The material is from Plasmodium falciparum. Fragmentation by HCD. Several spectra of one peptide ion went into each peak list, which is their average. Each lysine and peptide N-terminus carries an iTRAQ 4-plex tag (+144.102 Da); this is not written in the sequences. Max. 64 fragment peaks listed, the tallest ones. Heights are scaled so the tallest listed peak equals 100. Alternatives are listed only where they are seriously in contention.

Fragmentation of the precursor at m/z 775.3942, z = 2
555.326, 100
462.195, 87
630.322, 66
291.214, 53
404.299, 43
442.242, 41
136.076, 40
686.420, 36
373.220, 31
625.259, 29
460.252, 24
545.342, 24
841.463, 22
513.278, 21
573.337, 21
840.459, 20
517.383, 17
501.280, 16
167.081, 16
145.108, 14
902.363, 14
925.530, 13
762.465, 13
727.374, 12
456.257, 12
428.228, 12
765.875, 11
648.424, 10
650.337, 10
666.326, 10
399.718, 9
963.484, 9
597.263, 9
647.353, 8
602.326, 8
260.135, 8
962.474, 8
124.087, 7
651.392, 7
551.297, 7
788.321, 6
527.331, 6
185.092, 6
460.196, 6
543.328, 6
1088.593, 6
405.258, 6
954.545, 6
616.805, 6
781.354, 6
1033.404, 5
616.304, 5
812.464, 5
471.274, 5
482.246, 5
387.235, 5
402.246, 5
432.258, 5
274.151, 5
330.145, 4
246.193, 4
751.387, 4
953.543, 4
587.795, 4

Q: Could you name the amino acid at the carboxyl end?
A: K (lysine).

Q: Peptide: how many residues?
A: 10 residues.

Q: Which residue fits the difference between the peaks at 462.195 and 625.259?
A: They sit 163.064 apart, and that matches tyrosine (Y) (residue mass 163.063).

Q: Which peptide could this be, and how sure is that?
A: DSDYYNMLLK [99%]

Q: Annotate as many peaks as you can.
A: b3 (462.20), y1 (291.21), y2 (404.30), imm. Y (136.08), y5-NH3^2+ (373.22), b4 (625.26), y3 (517.38), cleaved tag (145.11), b6 (902.36), y6 (925.53), y5 (762.47), y4 (648.42), a4 (597.26), b1 (260.14), b5 (788.32), y7 (1088.59), b7 (1033.40)

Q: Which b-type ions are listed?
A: b1, b3, b4, b5, b6 and b7.

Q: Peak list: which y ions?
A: y1, y2, y3, y4, y5, y6 and y7.

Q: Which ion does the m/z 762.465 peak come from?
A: The annotation at m/z 762.465 is y5, which stands for the last 5 residues (NMLLK), charge 1+.